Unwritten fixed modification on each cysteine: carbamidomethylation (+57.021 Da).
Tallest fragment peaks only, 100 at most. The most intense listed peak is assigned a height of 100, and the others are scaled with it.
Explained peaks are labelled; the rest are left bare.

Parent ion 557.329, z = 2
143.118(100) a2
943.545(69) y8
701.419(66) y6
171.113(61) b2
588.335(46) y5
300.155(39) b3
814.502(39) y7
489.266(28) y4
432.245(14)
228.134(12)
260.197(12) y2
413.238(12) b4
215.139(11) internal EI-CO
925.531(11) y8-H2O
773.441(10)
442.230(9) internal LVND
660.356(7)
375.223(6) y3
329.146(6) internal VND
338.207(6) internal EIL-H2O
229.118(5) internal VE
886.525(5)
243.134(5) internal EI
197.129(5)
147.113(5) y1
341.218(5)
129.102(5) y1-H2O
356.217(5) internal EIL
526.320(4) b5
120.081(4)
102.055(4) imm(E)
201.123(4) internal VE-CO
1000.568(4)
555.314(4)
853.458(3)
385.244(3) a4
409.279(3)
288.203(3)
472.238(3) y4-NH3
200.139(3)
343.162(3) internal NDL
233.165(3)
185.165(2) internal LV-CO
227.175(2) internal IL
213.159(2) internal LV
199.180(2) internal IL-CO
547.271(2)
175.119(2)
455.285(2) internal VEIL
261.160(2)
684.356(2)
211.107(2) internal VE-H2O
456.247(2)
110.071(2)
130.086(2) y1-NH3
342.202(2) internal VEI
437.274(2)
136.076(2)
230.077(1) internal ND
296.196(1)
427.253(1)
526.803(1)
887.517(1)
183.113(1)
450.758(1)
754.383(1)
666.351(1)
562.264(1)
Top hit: AVEILVNDLK, probability 99%
Monoisotopic mass: 1112.6441 Da
Measured neutral mass: 1112.643 Da
Order not fixed by the main ion series: A1-V2

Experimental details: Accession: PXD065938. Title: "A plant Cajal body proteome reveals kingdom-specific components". Source organism: Nicotiana benthamiana. Formaldehyde-fixed leaves; FANS then FAPS of CoilinA-GFP particles, ultracentrifugation; or TurboID biotin labelling with streptavidin enrichment. SDS-PAGE in-gel digestion, C18 StageTips; nanoLC-MS/MS on Exploris 480 (top20 HCD) or Q Exactive HF (top7). Sample details: material: leaf nuclear fractions and isolated Cajal bodies; extract: fluorescence-activated sorted nuclei and particles, crosslink reversed; method: label-free, Orbitrap Exploris 480, top20 HCD; pooled peak list. The proteins underwent trypsin digestion. Note that fragments of known charge are reported as if singly charged.